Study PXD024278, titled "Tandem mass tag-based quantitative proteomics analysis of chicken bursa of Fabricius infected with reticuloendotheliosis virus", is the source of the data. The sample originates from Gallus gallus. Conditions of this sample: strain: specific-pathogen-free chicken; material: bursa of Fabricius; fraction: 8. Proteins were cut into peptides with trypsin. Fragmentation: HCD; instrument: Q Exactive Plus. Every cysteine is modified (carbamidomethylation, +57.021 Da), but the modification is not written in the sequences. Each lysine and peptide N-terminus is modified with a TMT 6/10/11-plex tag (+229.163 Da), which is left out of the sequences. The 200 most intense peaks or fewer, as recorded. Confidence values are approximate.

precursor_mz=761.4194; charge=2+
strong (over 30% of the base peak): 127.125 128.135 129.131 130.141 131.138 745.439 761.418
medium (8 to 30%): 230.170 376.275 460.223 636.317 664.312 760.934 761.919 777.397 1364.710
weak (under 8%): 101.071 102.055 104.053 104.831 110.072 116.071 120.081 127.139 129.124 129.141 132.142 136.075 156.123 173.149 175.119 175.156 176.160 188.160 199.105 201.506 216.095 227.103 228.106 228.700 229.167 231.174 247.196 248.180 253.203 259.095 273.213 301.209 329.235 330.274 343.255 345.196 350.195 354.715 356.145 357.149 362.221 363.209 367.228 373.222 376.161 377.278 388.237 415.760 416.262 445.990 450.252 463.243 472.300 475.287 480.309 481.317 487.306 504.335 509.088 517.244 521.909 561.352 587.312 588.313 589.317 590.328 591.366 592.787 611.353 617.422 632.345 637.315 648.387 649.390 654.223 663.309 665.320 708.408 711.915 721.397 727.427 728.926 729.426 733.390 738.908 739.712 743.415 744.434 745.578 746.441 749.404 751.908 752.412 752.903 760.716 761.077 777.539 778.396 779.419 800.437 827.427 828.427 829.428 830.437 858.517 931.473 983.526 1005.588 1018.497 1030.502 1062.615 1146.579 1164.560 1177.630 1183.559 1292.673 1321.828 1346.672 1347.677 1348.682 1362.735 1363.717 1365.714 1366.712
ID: DDGFIPGSQK, firm
Modifications: only the fixed ones; Molecular formula: C62[13C]8H110N14[15N]2O21; Explained intensity: 77%; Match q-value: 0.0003; Protein match: non-specific serine/threonine protein kinase (WNK1, A0A8V0YF83); Measured neutral mass: 1520.824 Da; Residues the ladder does not order: none
Ion assignments: 101.071 imm Q; 120.081 imm F; 127.125 reporter; 127.139 reporter; 128.135 reporter; 129.124 reporter; 129.131 reporter; 129.141 reporter; 130.141 reporter; 131.138 reporter; 132.142 reporter iso1; 230.170 cleaved tag; 231.174 cleaved tag iso1; 345.196 b1; 373.222 y5^2+; 376.275 y1; 377.278 y1 iso1; 460.223 b2; 487.306 y2-17; 504.335 y2; 517.244 b3; 591.366 y3; 636.317 a4; 637.315 a4 iso1; 648.387 y4; 649.390 y4 iso1; 664.312 b4; 665.320 b4 iso1; 727.427 y5-18; 745.439 y5; 746.441 y5 iso1; 749.404 a5; 752.412 precursor-18^2+; 752.903 precursor-17^2+; 761.418 precursor^2+; 761.919 precursor^2+ iso1; 777.397 b5; 778.396 b5 iso1; 858.517 y6; 931.473 b7; 1005.588 y7; 1018.497 b8; 1062.615 y8; 1177.630 y9